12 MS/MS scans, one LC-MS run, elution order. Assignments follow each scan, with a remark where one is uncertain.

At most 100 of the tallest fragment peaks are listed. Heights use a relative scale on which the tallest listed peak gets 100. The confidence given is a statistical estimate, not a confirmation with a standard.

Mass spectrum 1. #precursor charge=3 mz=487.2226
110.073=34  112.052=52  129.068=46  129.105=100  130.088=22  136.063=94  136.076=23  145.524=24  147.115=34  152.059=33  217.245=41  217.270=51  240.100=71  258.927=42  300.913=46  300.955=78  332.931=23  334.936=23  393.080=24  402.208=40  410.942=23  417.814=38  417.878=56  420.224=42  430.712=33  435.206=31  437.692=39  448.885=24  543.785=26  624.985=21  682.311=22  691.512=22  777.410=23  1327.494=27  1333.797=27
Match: unknown
Precursor neutral mass: 1458.646 Da

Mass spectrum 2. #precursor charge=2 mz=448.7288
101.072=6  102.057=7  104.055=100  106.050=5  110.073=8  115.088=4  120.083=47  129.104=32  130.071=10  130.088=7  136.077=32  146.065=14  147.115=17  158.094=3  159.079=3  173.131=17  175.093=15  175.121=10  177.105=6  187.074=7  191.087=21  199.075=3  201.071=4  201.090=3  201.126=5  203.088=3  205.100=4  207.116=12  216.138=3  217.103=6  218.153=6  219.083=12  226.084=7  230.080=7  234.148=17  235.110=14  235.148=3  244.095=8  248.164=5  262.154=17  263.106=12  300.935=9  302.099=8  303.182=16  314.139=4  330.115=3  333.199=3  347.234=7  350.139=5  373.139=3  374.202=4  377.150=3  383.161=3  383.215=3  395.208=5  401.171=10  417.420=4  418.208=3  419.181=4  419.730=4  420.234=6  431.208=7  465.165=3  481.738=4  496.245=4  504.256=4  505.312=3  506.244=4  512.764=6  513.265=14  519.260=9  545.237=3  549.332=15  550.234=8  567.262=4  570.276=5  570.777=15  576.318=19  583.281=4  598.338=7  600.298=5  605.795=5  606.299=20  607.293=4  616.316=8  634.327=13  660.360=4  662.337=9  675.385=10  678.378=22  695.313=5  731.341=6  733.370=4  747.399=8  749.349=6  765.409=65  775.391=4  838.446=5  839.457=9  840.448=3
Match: MSETTISK
Est. probability: 95%
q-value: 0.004
Precursor neutral mass: 895.443 Da
Marked peaks: M immonium = 104.055, y7 = 765.409, y1-H2O = 129.104, y6 = 678.378, a2 = 191.087, y1 = 147.115, y2 = 234.148, y5 = 549.332, b2 = 219.083, y7-H2O = 747.399, y1-NH3 = 130.088, y3 = 347.234, E immonium = 102.057, b2-H2O = 201.071, internal-SETT = 419.181, y7-H2O++ = 374.202, y6-H2O = 660.360, b3-H2O = 330.115, y2-H2O = 216.138

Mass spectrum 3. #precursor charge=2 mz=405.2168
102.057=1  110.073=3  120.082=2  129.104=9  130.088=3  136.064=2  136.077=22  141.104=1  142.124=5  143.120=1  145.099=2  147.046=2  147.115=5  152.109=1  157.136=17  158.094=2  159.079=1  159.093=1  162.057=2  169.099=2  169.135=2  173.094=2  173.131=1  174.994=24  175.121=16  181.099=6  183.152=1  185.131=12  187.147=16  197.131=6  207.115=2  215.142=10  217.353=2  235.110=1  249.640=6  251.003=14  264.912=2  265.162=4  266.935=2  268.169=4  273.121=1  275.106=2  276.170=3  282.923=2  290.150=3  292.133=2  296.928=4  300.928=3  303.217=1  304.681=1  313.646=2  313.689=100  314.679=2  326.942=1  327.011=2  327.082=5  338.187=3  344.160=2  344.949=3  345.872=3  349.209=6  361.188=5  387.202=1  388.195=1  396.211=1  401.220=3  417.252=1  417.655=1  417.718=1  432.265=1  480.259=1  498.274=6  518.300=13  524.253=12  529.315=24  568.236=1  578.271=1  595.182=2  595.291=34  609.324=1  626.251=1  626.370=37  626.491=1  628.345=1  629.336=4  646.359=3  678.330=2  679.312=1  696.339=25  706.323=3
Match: ITAYADR
Est. probability: 98%
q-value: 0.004
Precursor neutral mass: 808.419 Da
Marked peaks: y5 = 595.291, y6 = 696.339, Y immonium = 136.077, y1 = 175.121, a2 = 187.147, y4 = 524.253, b2 = 215.142, b2-H2O = 197.131, y3 = 361.188, b3-H2O = 268.169, y2 = 290.150, y1-NH3 = 158.094, y3-NH3 = 344.160, y6-H2O = 678.330, y2-NH3 = 273.121, p-H2O++ = 396.211, y6-NH3 = 679.312

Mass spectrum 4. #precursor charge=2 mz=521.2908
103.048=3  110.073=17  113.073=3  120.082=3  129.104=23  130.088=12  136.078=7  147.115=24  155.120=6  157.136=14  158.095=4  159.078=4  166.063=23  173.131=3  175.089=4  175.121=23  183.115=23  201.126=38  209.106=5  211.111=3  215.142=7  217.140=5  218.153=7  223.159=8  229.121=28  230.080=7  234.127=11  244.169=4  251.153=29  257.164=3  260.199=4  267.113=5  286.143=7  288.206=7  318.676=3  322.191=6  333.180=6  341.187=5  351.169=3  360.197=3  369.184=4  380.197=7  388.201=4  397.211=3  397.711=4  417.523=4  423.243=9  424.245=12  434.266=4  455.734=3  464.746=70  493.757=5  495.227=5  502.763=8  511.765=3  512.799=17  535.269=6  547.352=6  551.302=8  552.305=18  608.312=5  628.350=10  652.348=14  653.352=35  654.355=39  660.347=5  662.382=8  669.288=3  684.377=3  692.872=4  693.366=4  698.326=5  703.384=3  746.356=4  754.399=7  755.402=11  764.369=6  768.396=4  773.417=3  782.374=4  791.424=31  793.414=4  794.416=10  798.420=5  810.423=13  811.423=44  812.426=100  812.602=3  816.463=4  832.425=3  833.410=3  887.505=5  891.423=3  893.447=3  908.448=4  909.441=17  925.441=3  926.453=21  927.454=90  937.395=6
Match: no confident match
Precursor neutral mass: 1040.567 Da

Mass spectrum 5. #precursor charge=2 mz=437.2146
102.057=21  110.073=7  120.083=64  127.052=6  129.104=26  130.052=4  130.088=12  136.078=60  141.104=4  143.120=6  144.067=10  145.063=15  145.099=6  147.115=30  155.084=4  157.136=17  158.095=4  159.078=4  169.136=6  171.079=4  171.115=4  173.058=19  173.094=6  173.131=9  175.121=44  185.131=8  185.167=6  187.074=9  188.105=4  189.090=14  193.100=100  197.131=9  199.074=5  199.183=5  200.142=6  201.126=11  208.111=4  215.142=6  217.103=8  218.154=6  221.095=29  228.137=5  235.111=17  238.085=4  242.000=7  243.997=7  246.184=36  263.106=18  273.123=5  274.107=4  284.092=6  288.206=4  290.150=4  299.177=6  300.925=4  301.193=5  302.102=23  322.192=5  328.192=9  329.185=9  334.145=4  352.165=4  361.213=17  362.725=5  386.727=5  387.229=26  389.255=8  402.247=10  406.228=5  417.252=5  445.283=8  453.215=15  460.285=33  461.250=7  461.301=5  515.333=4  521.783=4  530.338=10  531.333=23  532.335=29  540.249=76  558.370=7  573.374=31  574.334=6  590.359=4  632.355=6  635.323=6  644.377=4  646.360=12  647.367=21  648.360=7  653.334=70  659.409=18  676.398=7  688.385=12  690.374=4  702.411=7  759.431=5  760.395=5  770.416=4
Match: GYLSYDR
Est. probability: 80%
Precursor neutral mass: 872.415 Da
Marked peaks: a2 = 193.100, y4 = 540.249, y5 = 653.334, Y immonium = 136.078, y1 = 175.121, b2 = 221.095, y3 = 453.215, y5-H2O = 635.323, y2-NH3 = 273.123, y1-NH3 = 158.095, y2 = 290.150

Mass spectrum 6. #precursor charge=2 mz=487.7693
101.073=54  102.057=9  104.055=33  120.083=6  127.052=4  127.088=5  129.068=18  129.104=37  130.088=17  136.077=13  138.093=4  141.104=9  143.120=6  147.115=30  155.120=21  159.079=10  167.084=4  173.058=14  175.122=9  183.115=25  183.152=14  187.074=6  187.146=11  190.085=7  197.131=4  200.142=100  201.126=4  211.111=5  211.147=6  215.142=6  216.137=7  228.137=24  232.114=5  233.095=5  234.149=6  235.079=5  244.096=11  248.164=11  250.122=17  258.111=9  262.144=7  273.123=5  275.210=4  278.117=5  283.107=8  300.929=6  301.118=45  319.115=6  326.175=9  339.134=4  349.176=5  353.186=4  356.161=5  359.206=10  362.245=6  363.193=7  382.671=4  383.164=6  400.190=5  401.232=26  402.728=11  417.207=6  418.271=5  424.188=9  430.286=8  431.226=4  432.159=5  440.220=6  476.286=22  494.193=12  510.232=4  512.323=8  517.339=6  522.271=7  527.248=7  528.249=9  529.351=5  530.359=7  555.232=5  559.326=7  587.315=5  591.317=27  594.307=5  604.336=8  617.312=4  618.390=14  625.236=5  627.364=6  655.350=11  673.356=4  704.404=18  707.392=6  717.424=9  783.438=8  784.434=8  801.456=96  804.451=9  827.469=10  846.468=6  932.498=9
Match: GAELQIDTK
Est. probability: 85%
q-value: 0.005
Precursor neutral mass: 973.524 Da
Marked peaks: a2 = 101.073, y1-H2O = 129.104, y1 = 147.115, b2 = 129.068, y1-NH3 = 130.088, y2 = 248.164, E immonium = 102.057, b3 = 258.111, y6 = 717.424, y5 = 604.336, y3 = 363.193, y7 = 846.468, y5-NH3 = 587.315, b4-H2O = 353.186

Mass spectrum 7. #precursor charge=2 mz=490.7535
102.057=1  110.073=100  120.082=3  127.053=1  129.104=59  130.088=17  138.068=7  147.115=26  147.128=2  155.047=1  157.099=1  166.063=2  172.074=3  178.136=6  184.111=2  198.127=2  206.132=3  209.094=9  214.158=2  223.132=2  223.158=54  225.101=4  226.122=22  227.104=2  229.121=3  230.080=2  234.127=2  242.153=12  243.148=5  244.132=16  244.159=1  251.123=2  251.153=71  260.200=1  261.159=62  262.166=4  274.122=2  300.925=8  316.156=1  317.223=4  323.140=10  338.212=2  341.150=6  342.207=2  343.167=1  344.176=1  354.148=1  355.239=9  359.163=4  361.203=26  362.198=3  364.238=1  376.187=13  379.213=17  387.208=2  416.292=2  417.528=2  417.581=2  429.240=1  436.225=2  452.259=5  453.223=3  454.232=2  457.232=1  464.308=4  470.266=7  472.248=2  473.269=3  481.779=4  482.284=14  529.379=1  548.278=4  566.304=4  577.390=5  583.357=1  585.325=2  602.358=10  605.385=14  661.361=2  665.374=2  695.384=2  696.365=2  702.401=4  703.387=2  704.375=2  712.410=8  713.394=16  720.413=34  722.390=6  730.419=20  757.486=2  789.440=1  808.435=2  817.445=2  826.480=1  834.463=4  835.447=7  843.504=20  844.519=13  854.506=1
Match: no reliable match
Precursor neutral mass: 979.492 Da

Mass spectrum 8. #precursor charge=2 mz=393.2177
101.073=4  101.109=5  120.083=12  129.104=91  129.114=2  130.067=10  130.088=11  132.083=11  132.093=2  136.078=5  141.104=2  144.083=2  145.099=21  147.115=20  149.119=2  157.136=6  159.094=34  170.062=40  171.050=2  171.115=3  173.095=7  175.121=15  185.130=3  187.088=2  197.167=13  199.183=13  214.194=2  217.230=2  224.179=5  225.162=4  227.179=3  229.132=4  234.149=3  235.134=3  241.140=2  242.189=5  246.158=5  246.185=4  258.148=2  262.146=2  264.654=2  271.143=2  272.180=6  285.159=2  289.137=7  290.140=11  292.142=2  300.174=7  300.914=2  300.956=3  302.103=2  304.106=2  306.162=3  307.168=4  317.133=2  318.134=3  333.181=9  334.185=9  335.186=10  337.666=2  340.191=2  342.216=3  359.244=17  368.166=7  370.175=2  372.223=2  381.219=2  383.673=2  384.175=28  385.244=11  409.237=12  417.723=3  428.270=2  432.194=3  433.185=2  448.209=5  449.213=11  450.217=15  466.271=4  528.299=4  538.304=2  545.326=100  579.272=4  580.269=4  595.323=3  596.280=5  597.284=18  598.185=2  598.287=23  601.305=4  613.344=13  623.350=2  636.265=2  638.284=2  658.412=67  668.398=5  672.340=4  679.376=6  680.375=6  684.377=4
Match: TAFGYVK
Est. probability: 90%
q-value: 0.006
Precursor neutral mass: 784.421 Da
Marked peaks: y1-H2O = 129.104, a2 = 145.099, y1 = 147.115, y5 = 613.344, F immonium = 120.083, y1-NH3 = 130.088, y6-NH3++ = 334.185, b2 = 173.095, Y immonium = 136.078, K immonium = 101.109, y5++ = 307.168, y4 = 466.271, y2 = 246.185, y6 = 684.377

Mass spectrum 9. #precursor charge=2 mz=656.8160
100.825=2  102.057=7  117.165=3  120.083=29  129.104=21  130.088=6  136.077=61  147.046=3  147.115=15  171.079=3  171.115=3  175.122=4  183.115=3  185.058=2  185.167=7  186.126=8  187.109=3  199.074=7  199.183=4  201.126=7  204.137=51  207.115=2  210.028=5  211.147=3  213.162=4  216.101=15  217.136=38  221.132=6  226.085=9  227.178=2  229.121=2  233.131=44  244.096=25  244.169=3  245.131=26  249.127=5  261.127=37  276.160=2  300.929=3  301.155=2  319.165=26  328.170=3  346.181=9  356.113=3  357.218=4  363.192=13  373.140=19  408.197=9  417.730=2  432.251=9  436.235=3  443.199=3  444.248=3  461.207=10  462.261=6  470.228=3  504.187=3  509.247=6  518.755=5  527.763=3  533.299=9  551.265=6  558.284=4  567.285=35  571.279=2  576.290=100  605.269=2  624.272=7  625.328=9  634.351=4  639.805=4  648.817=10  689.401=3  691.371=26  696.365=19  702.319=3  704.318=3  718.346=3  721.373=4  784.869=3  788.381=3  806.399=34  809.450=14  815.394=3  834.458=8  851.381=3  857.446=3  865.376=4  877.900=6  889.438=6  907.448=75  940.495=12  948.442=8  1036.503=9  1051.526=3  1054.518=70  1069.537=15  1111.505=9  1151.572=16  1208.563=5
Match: ENELYMLDTGK
Est. probability: 40%
Runners-up: ENELYMLTDGK, 20%
Precursor neutral mass: 1311.617 Da
Marked peaks under the best match: Y immonium = 136.077, y2 = 204.137, b2 = 244.096, y1-H2O = 129.104, b3 = 373.140, a2 = 216.101, y9 = 1069.537, y1 = 147.115, y8 = 940.495, internal-LYM = 408.197, b2-H2O = 226.085, y5 = 533.299, y2-H2O = 186.126, a1 = 102.057, y1-NH3 = 130.088, y2-NH3 = 187.109, y9-H2O = 1051.526, b3-NH3 = 356.113

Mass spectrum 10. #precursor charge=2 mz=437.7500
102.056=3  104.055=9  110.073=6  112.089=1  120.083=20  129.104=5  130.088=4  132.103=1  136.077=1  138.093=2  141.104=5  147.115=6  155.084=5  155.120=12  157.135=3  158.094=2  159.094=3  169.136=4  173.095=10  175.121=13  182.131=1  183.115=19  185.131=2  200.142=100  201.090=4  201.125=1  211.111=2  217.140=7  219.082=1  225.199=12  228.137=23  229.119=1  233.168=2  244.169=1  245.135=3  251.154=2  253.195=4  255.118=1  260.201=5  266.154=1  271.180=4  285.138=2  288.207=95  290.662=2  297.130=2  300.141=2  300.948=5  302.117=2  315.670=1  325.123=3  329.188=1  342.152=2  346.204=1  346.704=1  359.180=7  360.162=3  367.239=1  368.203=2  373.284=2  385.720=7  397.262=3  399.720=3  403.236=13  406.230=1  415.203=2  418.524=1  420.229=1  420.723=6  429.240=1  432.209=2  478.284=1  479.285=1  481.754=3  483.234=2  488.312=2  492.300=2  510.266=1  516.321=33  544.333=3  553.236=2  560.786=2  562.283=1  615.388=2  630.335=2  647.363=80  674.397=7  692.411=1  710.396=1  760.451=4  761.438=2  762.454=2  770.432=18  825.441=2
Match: NLMLDLR
Est. probability: 95%
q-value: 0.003
Precursor neutral mass: 873.485 Da
Marked peaks: a2 = 200.142, y2 = 288.207, y5 = 647.363, y4 = 516.321, b2 = 228.137, y3 = 403.236, y1 = 175.121, M immonium = 104.055, internal-LM-CO = 217.140, b3 = 359.180, y6 = 760.451, y2-NH3 = 271.180, internal-MLD = 360.162, internal-LM = 245.135, b3-NH3 = 342.152, b2-NH3 = 211.111, y1-NH3 = 158.094, y5-NH3 = 630.335, internal-LD-CO = 201.125, p-NH3++ = 429.240, R-NH3 immonium = 112.089, y5-NH3++ = 315.670, internal-LD = 229.119

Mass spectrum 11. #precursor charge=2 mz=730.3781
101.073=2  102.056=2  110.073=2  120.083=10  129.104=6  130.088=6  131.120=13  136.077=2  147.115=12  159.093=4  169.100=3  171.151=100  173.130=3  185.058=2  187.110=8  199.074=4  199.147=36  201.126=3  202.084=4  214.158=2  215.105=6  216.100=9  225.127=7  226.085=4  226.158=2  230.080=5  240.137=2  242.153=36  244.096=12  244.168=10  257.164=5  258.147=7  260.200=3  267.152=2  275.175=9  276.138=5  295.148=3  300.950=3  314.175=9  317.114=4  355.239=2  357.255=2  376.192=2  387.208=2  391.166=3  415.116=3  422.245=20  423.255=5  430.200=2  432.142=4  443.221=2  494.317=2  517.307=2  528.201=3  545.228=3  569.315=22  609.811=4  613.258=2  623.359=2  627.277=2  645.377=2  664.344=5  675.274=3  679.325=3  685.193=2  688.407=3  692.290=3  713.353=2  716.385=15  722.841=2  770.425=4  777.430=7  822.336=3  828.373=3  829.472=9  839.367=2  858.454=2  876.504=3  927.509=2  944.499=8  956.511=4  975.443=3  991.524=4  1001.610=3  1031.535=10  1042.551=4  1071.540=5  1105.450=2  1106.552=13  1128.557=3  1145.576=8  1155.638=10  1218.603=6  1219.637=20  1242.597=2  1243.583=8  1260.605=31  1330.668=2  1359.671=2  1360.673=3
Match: not identified
Precursor neutral mass: 1458.742 Da

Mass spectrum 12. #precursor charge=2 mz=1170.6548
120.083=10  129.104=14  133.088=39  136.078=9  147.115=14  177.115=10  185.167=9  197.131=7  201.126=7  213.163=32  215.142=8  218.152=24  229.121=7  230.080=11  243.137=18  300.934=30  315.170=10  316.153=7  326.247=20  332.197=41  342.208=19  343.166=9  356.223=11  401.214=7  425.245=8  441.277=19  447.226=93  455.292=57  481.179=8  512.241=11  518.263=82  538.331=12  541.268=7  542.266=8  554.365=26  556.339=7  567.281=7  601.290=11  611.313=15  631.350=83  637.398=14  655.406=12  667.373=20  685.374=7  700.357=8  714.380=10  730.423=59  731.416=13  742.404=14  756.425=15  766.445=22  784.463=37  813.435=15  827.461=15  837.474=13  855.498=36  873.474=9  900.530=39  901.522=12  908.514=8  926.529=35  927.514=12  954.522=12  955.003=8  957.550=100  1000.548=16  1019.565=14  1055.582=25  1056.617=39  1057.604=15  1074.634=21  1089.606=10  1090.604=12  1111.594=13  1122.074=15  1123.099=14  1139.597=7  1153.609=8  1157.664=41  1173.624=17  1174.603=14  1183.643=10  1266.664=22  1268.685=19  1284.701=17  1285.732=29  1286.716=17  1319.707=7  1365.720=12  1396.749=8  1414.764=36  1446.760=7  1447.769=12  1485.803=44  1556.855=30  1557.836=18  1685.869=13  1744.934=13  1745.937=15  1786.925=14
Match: unassigned
Precursor neutral mass: 2339.295 Da

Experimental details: The protease here was trypsin. Data were collected with HCD fragmentation on Q Exactive HF-X.